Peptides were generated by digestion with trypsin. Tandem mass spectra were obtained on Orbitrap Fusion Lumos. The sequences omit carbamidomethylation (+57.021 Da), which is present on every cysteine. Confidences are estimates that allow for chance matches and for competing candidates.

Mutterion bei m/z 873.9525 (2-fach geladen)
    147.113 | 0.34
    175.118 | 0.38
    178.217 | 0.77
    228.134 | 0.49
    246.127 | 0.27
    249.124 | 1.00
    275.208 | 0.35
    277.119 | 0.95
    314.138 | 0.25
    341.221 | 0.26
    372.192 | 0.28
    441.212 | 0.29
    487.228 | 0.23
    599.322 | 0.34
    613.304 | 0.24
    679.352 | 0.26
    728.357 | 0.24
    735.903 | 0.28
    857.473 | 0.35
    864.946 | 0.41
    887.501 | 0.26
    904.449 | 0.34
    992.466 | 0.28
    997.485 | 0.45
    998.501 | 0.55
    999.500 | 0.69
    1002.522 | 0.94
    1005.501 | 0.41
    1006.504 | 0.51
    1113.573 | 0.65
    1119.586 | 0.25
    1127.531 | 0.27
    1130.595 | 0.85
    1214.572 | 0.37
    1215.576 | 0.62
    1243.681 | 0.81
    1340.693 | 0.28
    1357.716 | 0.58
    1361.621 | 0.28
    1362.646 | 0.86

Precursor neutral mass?
1745.890 Da; that is (m/z − 1.00728) times 2.

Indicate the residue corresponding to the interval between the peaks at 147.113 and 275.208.
That is a gap of 128.095, so it matches lysine (K) (residue mass 128.095).

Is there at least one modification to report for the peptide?
None to report.

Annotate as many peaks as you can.
147.113 → y1 +K
275.208 → y2 +K
887.501 → y7
1002.522 → y8 +D
1130.595 → y9 +Q
1243.681 → y10 +L
1357.716 → y11 +N
679.352 → y11^2+
735.903 → y12^2+ +L
277.119 → b2 +EF
1113.573 → y9-NH3
1340.693 → y11-NH3
372.192 → b3-H2O
487.228 → b4-NH3
599.322 → b5-H2O
728.357 → b6-NH3
249.124 → a2
864.946 → prec-H2O^2+
228.134 → int. LN
341.221 → int. LNL

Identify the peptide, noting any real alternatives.
EFLNLQDENQQLKK
Estimated probability: 99%
Runners-up: none

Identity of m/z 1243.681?
It is y10 at m/z 1243.681: the last 10 residues (LQDENQQLKK), charge 1+.

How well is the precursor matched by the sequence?
Error -2.5 ppm vs. calculated m/z 873.9547.